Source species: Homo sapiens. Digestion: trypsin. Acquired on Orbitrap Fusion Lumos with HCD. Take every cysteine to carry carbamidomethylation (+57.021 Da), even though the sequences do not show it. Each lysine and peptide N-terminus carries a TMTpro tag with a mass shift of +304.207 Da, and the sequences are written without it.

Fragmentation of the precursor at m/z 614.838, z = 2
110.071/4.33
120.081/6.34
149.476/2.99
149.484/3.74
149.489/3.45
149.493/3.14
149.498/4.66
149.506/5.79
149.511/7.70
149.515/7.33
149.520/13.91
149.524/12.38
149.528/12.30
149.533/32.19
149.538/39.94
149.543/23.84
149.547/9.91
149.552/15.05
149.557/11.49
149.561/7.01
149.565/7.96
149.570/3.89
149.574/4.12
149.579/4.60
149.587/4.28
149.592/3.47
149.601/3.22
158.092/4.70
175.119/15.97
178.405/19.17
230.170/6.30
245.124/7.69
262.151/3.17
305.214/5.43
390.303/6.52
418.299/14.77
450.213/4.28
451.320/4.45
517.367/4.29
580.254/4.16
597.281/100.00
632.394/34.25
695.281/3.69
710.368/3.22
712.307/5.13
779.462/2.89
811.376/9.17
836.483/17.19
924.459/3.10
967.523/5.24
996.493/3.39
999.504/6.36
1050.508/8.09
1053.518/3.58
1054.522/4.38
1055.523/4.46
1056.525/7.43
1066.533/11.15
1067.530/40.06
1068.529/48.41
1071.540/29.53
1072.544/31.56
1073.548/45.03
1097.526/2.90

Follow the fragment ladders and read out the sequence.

The precursor at m/z 614.838, charge 2+, has a neutral mass of 1227.661 Da.

Beginning at water plus a proton (19.018), read the y ions from the C-terminus:
y1 175.119: +156.101 = R
y2 262.151: +87.032 = S
y4 450.213: +188.062 = a gap that may be G + M, or S + T (this step gives no order)
y5 597.281: +147.068 = F
y6 712.307: +115.026 = D
y7 811.376: +99.069 = V
Going from the last y ion to the whole peptide (MH+): 417.29 = L/I with the terminal +304.21

b ladder (N-terminus first), start = proton (1.007):
b1 418.299: +417.292 = L/I with the terminal +304.21
b2 517.367: +99.068 = V
b3 632.394: +115.027 = D
b4 779.462: +147.068 = F
b5 836.483: +57.021 = G
b6 967.523: +131.040 = M
Difference between MH+ less water and the last b ion: 243.14 = a gap that may be R + S (this step gives no order)

With a calculated mass of 1227.661 Da, IVDFGMSR is the matched peptide. These steps cannot tell L from I.

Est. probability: 99%
Fragment assignments:
120.081,immonium F
158.092,y(1)-NH3
175.119,y(1)
245.124,y(2)-NH3
262.151,y(2)
305.214,cleaved tag
390.303,a(1)
418.299,b(1)
450.213,y(4)
517.367,b(2)
580.254,y(5)-NH3
597.281,y(5)
632.394,b(3)
695.281,y(6)-NH3
712.307,y(6)
779.462,b(4)
811.376,y(7)
836.483,b(5)
967.523,b(6)